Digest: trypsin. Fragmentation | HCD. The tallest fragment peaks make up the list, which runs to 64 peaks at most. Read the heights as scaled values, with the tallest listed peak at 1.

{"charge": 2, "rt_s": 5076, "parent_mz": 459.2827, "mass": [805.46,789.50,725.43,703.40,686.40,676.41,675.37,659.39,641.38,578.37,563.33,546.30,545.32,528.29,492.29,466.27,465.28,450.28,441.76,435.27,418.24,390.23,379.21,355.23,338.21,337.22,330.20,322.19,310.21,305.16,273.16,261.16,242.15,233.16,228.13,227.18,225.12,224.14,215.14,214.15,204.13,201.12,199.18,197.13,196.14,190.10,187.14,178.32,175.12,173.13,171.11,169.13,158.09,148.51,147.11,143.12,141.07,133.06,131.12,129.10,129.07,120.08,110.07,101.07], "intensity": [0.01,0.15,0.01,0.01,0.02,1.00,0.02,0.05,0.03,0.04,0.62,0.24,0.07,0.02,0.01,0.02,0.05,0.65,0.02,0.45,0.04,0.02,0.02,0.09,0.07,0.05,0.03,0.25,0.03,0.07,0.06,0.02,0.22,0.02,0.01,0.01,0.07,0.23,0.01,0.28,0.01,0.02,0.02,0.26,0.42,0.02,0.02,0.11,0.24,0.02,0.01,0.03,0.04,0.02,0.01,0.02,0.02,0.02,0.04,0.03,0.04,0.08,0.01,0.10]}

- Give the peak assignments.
  175.12 [y1]; 322.19 [y2]; 435.27 [y3]; 563.33 [y4]; 676.41 [y5]; 789.50 [y6]; 242.15 [b2]; 355.23 [b3]; 158.09 [y1-NH3]; 305.16 [y2-NH3]; 418.24 [y3-NH3]; 545.32 [y4-H2O]; 546.30 [y4-NH3]; 659.39 [y5-NH3]; 330.20 [y5-NH3++]; 224.14 [b2-H2O]; 225.12 [b2-NH3]; 337.22 [b3-H2O]; 338.21 [b3-NH3]; 465.28 [b4-H2O]; 466.27 [b4-NH3]; 578.37 [b5-H2O]; 725.43 [b6-H2O]; 101.07 [a1]; 214.15 [a2]; 450.28 [prec-H2O++]; 199.18 [int(LL-CO)]; 227.18 [int(LL)]; 233.16 [int(LF-CO)]; 261.16 [int(LF)]; 120.08 [immonium F]

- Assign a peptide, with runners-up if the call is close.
  QLLQLFR [almost certain]

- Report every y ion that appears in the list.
  y1, y2, y3, y4, y5 and y6.

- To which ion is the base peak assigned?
  The signal at m/z 676.41 is annotated y5: the last 5 residues (LQLFR), charge 1+.

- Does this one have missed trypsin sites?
  No.

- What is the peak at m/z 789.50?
  m/z 789.50 represents y6, namely the last 6 residues (LLQLFR), charge 1+.